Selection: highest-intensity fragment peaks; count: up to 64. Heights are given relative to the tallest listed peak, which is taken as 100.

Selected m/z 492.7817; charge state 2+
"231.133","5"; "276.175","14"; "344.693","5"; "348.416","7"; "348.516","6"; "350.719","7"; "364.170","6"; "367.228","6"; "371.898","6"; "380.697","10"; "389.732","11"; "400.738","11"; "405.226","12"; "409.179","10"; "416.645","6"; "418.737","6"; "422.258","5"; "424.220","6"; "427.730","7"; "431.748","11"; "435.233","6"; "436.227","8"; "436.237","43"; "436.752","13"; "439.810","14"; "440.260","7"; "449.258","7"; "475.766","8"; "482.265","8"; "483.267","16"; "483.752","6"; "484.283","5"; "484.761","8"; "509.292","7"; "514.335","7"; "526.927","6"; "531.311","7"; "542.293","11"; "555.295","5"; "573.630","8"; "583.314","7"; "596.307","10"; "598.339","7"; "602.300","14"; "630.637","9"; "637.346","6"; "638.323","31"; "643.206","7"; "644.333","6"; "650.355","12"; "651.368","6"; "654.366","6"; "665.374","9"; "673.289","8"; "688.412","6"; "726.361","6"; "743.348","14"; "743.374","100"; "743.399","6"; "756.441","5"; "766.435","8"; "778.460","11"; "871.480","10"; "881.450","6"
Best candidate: LKFNFKTS, 99%
Modifications: none
Calculated mass: 983.5440 Da
Precursor error: +4.9 ppm
Explained intensity: 34%
Cleavages seen: 7 of 7
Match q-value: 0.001
Protein: Poly [ADP-ribose] polymerase 1 (Parp1, P11103)
Species: Mus musculus
Residues the ladder does not order: none
Peak labels:
* 482.265 = y4
* 596.307 = y5
* 743.374 = y6
* 871.480 = y7
* 436.237 = y7(2+)
* 650.355 = b5
* 778.460 = b6
* 389.732 = b6(2+)
* 440.260 = b7(2+)
* 427.730 = y7-17(2+)
* 431.748 = b7-17(2+)

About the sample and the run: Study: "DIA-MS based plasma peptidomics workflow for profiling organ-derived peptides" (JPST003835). Material from Mus musculus was analysed. No digest: the peptides were measured without adding a protease. Spectra were acquired on timsTOF HT.